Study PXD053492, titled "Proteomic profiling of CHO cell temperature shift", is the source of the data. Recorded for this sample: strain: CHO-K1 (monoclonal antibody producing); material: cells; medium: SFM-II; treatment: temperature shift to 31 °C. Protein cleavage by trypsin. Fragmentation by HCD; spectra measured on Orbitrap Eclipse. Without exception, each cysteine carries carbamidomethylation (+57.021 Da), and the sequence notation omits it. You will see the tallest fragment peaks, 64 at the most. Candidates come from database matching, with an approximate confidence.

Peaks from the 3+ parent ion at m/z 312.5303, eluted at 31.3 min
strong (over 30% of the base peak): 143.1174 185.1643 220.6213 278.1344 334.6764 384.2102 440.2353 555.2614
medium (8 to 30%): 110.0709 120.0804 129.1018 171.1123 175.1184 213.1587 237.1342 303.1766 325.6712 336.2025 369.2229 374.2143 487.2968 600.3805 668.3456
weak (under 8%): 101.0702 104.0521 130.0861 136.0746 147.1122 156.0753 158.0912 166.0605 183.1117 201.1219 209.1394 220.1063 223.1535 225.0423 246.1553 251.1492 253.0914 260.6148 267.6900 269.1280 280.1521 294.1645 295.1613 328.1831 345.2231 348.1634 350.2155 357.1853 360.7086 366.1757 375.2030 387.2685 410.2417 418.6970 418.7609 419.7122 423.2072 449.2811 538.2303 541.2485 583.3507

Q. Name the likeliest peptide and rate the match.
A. VVHIIQAR, probability 99%

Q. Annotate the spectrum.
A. immonium Q (101.07), immonium H (110.07), y1-NH3 (158.09), y1 (175.12), y2 (246.16), b3 (336.20), y3-NH3 (357.19), y6-NH3++ (360.71), y6++ (369.22), y3 (374.21), y7-NH3++ (410.24), y7++ (418.76), b4 (449.28), y4 (487.30), y5-NH3 (583.35), y5 (600.38)
Likely co-fragmented peptide: GLVLDHGAR (3+, m/z 313.18): b2 (171.11), y3 (303.18), y4 (440.24), y5 (555.26), y6 (668.35)